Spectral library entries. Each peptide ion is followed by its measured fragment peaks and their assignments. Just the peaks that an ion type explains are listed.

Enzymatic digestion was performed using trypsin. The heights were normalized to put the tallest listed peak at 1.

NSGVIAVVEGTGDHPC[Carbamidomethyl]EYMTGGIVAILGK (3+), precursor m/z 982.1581
```
picco 259.103 int. 1.00 <b3>
picco 202.082 int. 0.98 <b2>
picco 358.172 int. 0.79 <b4>
picco 317.218 int. 0.43 <y3>
picco 330.177 int. 0.41 <a4>
picco 204.134 int. 0.30 <y2>
picco 501.339 int. 0.25 <y5>
picco 430.302 int. 0.21 <y4>
picco 129.102 int. 0.20 <y1-H2O>
picco 1609.814 int. 0.19 <y15 isotope>
picco 471.256 int. 0.18 <b5>
picco 542.292 int. 0.18 <b6>
picco 525.265 int. 0.17 <b6-NH3>
picco 1152.554 int. 0.15 <y22++>
picco 136.076 int. 0.15 <imm. Y>
picco 1608.815 int. 0.13 <y15>
picco 147.113 int. 0.13 <y1>
picco 284.196 int. 0.13 <int(VIA)>
picco 241.092 int. 0.13 <b3-H2O>
picco 174.087 int. 0.12 <a2>
picco 600.406 int. 0.12 <y6>
picco 244.129 int. 0.11 <int(SGV)>
picco 624.332 int. 0.11 <b7-NH3>
picco 1094.512 int. 0.10 <y21-NH3++>
picco 1202.088 int. 0.10 <y23++>
picco 341.145 int. 0.10 <b4-NH3>
picco 641.361 int. 0.10 <b7>
picco 1237.605 int. 0.09 <y24++>
picco 184.071 int. 0.09 <b2-H2O>
picco 1038.496 int. 0.09 <y20++>
picco 185.128 int. 0.09 <int(IA)>
picco 827.533 int. 0.08 <y9>
picco 1229.102 int. 0.08 <y24-NH3++>
picco 341.218 int. 0.08 <int(GVIA)>
picco 270.181 int. 0.08 <int(GVI)>
picco 171.113 int. 0.07 <int(AV)>
picco 454.228 int. 0.07 <b5-NH3>
picco 928.583 int. 0.07 <y10>
picco 340.160 int. 0.07 <b4-H2O>
picco 143.118 int. 0.07 <int(AV-CO)>
picco 110.071 int. 0.06 <imm. H>
picco 186.123 int. 0.06 <y2-H2O>
picco 201.123 int. 0.06 <int(VE-CO)>
picco 242.077 int. 0.06 <b3-NH3>
picco 524.280 int. 0.06 <b6-H2O>
picco 1103.016 int. 0.06 <y21++>
picco 228.134 int. 0.06 <int(GGI)>
picco 229.118 int. 0.05 <int(VE)>
picco 1294.152 int. 0.05 <y25++>
picco 357.213 int. 0.05 <int(SGVI)>
```
Confidence: very strong, 99%

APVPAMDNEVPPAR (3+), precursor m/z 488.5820
```
picco 440.260 int. 1.00 <y4>
picco 175.119 int. 0.26 <y1>
picco 343.208 int. 0.19 <y3>
picco 220.634 int. 0.16 <y4++>
picco 169.097 int. 0.15 <b2>
picco 102.055 int. 0.12 <imm. E>
picco 925.405 int. 0.12 <b9>
picco 539.329 int. 0.12 <y5>
picco 658.248 int. 0.07 <int(PAMDNE)>
picco 415.164 int. 0.06 <int(PAMD)>
picco 796.362 int. 0.06 <b8>
picco 423.234 int. 0.06 <y4-NH3>
picco 268.166 int. 0.04 <b3>
```
Confidence: very strong, 99%

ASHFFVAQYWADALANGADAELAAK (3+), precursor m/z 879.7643
```
picco 159.091 int. 1.00 <imm. W>
picco 1030.513 int. 0.89 <y11>
picco 1051.497 int. 0.72 <b9>
picco 959.477 int. 0.71 <y10>
picco 888.434 int. 0.57 <b8>
picco 120.081 int. 0.51 <imm. F>
picco 136.076 int. 0.44 <imm. Y>
picco 845.435 int. 0.41 <y9>
picco 689.340 int. 0.40 <b6>
picco 1143.600 int. 0.21 <y12>
picco 619.289 int. 0.21 <b10++>
picco 760.374 int. 0.20 <b7>
picco 712.325 int. 0.19 <b12++>
picco 289.186 int. 0.19 <y3>
picco 350.149 int. 0.18 <int(YW)>
picco 373.150 int. 0.18 <int(WAD)>
picco 402.270 int. 0.17 <y4>
picco 602.348 int. 0.17 <y6>
picco 129.102 int. 0.17 <y1-H2O>
picco 147.112 int. 0.16 <y1>
picco 717.376 int. 0.15 <y7>
picco 296.134 int. 0.15 <b3>
picco 590.270 int. 0.14 <b5>
picco 200.102 int. 0.14 <int(AQ)>
picco 536.211 int. 0.14 <int(YWAD)>
picco 1237.572 int. 0.13 <b10>
picco 1013.491 int. 0.13 <y11-NH3>
picco 218.150 int. 0.12 <y2>
picco 187.071 int. 0.11 <int(AD)>
picco 1495.677 int. 0.11 <b13 isotope>
picco 1494.670 int. 0.11 <b13>
picco 322.155 int. 0.11 <int(YW-CO)>
picco 526.252 int. 0.11 <b9++>
picco 942.449 int. 0.07 <y10-NH3>
picco 1329.654 int. 0.07 <y14>
picco 443.202 int. 0.06 <b4>
picco 258.108 int. 0.06 <int(ADA)>
picco 444.721 int. 0.06 <b8++>
picco 1400.696 int. 0.06 <y15>
picco 157.133 int. 0.06 <int(AL-CO)>
picco 185.128 int. 0.06 <int(AL)>
picco 531.312 int. 0.06 <y5>
picco 654.810 int. 0.06 <b11++>
picco 130.086 int. 0.06 <y1-NH3>
picco 244.092 int. 0.06 <int(GAD)>
picco 201.086 int. 0.05 <int(AE)>
picco 788.415 int. 0.05 <y8>
picco 747.841 int. 0.05 <b13++>
picco 110.071 int. 0.05 <imm. H>
picco 101.071 int. 0.05 <imm. Q>
picco 1126.577 int. 0.05 <y12-NH3>
picco 143.118 int. 0.05 <int(VA-CO)>
picco 300.155 int. 0.05 <int(DAL)>
picco 258.123 int. 0.05 <int(WA)>
picco 171.112 int. 0.05 <int(VA)>
picco 421.184 int. 0.04 <int(YWA)>
picco 200.139 int. 0.04 <y2-H2O>
picco 243.133 int. 0.04 <int(EL)>
```
Confidence: very strong, 99%

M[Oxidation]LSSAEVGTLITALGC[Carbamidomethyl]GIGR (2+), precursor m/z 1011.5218
```
picco 1288.702 int. 1.00 <y13>
picco 904.464 int. 0.57 <y9>
picco 261.126 int. 0.55 <b2>
picco 1017.547 int. 0.53 <y10>
picco 233.131 int. 0.48 <a2>
picco 619.295 int. 0.43 <y6>
picco 1387.770 int. 0.41 <y14>
picco 175.118 int. 0.32 <y1>
picco 1130.637 int. 0.29 <y11>
picco 1516.823 int. 0.22 <y15>
picco 348.155 int. 0.21 <b3>
picco 1231.688 int. 0.20 <y12>
picco 197.128 int. 0.19 <b2-CH4SO>
picco 803.421 int. 0.19 <y8>
picco 635.267 int. 0.19 <b6>
picco 232.140 int. 0.16 <y2>
picco 732.377 int. 0.14 <y7>
picco 1762.906 int. 0.13 <y18 isotope>
picco 228.133 int. 0.13 <int(GIG)>
picco 417.179 int. 0.11 <b4-H2O>
picco 1674.875 int. 0.11 <y17>
picco 300.153 int. 0.11 <int(AEV)>
picco 571.273 int. 0.11 <b6-CH4SO>
picco 1761.913 int. 0.10 <y18>
picco 242.149 int. 0.07 <int(ALG)>
picco 284.159 int. 0.06 <b3-CH4SO>
picco 1270.679 int. 0.06 <y13-H2O>
picco 734.334 int. 0.06 <b7>
picco 288.117 int. 0.06 <int(SAE)>
picco 330.146 int. 0.05 <b3-H2O>
```
Confidence: very strong, 99%

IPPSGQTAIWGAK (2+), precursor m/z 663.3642
```
picco 606.820 int. 1.00 <y12++>
picco 1115.581 int. 0.45 <y11>
picco 558.294 int. 0.17 <y11++>
picco 183.149 int. 0.17 <a2>
picco 211.143 int. 0.10 <b2>
picco 461.249 int. 0.10 <y4>
picco 1018.528 int. 0.09 <y10>
picco 275.171 int. 0.06 <y3>
picco 752.391 int. 0.05 <b8>
picco 147.113 int. 0.05 <y1>
picco 931.495 int. 0.05 <y9>
picco 746.417 int. 0.03 <y7>
picco 574.335 int. 0.03 <y5>
picco 129.102 int. 0.03 <y1-H2O>
picco 645.370 int. 0.03 <y6>
picco 597.814 int. 0.02 <y12-H2O++>
picco 218.150 int. 0.02 <y2>
picco 370.171 int. 0.02 <int(PSGQ)>
picco 542.256 int. 0.02 <int(PSGQTA)>
picco 130.086 int. 0.02 <y1-NH3>
picco 157.097 int. 0.02 <int(PS-CO)>
picco 159.091 int. 0.02 <imm. W>
picco 1212.634 int. 0.02 <y12>
picco 467.224 int. 0.02 <int(PPSGQ)>
picco 201.123 int. 0.01 <y2-NH3>
picco 1097.565 int. 0.01 <y11-H2O>
picco 185.092 int. 0.01 <int(PS)>
picco 282.144 int. 0.01 <int(PPS)>
```
Confidence: very strong, 99%

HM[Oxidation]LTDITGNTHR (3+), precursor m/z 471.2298
```
picco 614.260 int. 1.00 <b5>
picco 175.119 int. 1.00 <y1>
picco 584.289 int. 0.89 <y5>
picco 110.071 int. 0.74 <imm. H>
picco 685.337 int. 0.68 <y6>
picco 550.261 int. 0.34 <b5-CH4SO>
picco 527.268 int. 0.22 <y4>
picco 285.101 int. 0.22 <b2>
picco 727.344 int. 0.21 <b6>
picco 158.092 int. 0.21 <y1-NH3>
picco 343.172 int. 0.18 <y6++>
picco 567.263 int. 0.17 <y5-NH3>
picco 668.310 int. 0.16 <y6-NH3>
picco 221.103 int. 0.16 <b2-CH4SO>
picco 413.225 int. 0.14 <y3>
picco 312.177 int. 0.09 <y2>
picco 663.346 int. 0.08 <b6-CH4SO>
picco 284.135 int. 0.07 <y5-NH3++>
picco 241.115 int. 0.07 <b4-H2O++>
picco 398.184 int. 0.07 <b3>
picco 481.226 int. 0.06 <b4-H2O>
picco 414.701 int. 0.06 <b7++>
picco 596.252 int. 0.06 <b5-H2O>
picco 298.628 int. 0.06 <b5-H2O++>
```
Confidence: very strong, 99%